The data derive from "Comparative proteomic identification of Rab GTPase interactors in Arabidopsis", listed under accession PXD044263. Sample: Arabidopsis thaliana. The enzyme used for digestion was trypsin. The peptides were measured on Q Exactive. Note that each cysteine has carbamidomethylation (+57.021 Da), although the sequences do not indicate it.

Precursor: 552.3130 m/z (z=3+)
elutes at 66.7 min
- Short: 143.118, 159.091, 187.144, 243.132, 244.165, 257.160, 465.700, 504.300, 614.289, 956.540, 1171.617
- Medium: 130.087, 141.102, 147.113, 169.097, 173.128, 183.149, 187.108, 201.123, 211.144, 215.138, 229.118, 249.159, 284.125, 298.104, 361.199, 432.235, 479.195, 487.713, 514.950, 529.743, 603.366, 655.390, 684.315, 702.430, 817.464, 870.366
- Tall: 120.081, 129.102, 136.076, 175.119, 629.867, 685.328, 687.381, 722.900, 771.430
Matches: {"LPADATLRDVVMVVR": 0.99}
Modifications: none
Monoisotopic mass: 1653.9236 Da
Precursor mass error: -3.9 ppm
Share of listed intensity explained: 52%
Bonds covered: 9 of 14
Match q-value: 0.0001
Residues whose order the peaks leave open: A5-R8, M12-V14
Annotation:
722.900 → y13++
629.867 → y11++
687.381 → y12++
175.119 → y1+
771.430 → y14++
141.102 → internal PA-CO
817.464 → y7+
284.125 → internal PAD
183.149 → a2+
169.097 → internal PA
603.366 → y5+
215.138 → internal TL
702.430 → y6+
211.144 → b2+
504.300 → y4+
187.144 → internal TL-CO
956.540 → y8-NH3+
257.160 → y2-NH3+